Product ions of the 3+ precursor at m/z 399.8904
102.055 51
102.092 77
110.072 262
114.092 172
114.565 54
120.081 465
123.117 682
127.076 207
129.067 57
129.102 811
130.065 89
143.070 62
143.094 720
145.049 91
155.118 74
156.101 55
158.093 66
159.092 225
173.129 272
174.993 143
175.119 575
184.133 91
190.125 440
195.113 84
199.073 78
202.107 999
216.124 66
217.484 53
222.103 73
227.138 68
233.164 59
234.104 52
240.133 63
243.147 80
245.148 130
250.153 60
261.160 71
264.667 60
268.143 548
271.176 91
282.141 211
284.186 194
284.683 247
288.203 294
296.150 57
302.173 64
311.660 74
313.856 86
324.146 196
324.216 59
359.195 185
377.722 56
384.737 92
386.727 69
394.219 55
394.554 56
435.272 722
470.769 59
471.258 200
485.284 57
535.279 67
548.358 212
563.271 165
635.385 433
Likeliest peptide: [-17.0265]-QKWHSLFLR
Estimated probability: 99%
Calculated monoisotopic mass: 1196.6455 Da
Error: +3.3 ppm
Share of listed intensity explained: 35%
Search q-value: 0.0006
Source protein: 3'-5' RNA helicase YTHDC2 (YTHDC2, Q9H6S0)
Protein positions: 1128-1136
Species: Homo sapiens
Measured neutral mass: 1196.649 Da
Residues whose order the peaks leave open: Q1-K2
Ion assignments:
  175.119 y1
  288.203 y2
  435.272 y3
  548.358 y4
  635.385 y5
  386.727 y6++
  240.133 b2
  563.271 b4
  282.141 b4++
  158.093 y1-NH3
  271.176 y2-NH3
  377.722 y6-H2O++
  470.769 y7-H2O++
  471.258 y7-NH3++
  535.279 a4
  394.219 prec-NH3+++
  110.072 imm H
  120.081 imm F
  159.092 imm W
  394.554 prec-NH3+++ iso1

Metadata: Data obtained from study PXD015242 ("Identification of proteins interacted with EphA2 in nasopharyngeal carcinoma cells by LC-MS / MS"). Species: Homo sapiens. The sample: strain: 5-8F nasopharyngeal carcinoma cell line; material: cell lysate; health: nasopharyngeal carcinoma; extract: anti-EphA2 co-immunoprecipitate, SDS-PAGE in-gel tryptic digest. The sample was digested using trypsin. Setup: Q Exactive, HCD.